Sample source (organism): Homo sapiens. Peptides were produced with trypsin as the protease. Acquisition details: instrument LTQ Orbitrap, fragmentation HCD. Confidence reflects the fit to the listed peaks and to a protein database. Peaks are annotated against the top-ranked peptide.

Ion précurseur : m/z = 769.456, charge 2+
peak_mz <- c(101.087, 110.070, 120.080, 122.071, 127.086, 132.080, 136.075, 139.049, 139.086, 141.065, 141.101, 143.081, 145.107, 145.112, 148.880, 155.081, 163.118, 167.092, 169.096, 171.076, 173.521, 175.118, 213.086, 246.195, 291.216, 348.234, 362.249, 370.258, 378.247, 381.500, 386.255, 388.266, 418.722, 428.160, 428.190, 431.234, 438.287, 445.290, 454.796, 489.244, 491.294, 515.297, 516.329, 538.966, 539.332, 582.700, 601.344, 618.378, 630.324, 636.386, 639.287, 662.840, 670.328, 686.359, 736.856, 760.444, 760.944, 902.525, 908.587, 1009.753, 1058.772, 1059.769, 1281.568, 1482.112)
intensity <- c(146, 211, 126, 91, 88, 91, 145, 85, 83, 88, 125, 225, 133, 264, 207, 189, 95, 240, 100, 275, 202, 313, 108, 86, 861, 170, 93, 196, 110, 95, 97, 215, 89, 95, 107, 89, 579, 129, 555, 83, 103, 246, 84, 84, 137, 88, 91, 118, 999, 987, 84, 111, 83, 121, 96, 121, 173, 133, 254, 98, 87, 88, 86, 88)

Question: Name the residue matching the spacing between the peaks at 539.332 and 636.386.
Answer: A gap of 97.054 fits proline (P), residue mass 97.053.

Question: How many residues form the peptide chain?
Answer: Residue count: 9.

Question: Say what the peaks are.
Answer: 291.216: y1; 438.287: y2; 539.332: y3; 636.386: y4; 908.587: y5; 454.796: y5^2; 386.255: b2; 515.297: b3; 630.324: b4; 902.525: b5; 618.378: y4-H2O; 760.444: prec-H2O^2; 760.944: prec-NH3^2; 370.258: int K[iTRAQ4plex]P; 120.080: imm(F)

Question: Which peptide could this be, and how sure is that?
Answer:
#1 [iTRAQ4plex]-LQEDK[iTRAQ4plex]PTFK[iTRAQ4plex]: 0.90

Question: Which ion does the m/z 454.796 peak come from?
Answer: m/z 454.796 corresponds to y5^2, i.e. the last 5 residues (KPTFK), charge 2+.

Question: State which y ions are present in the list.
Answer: y1, y2, y3, y4 and y5.

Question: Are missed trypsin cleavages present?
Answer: Zero missed sites.

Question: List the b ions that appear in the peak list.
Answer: b2, b3, b4 and b5.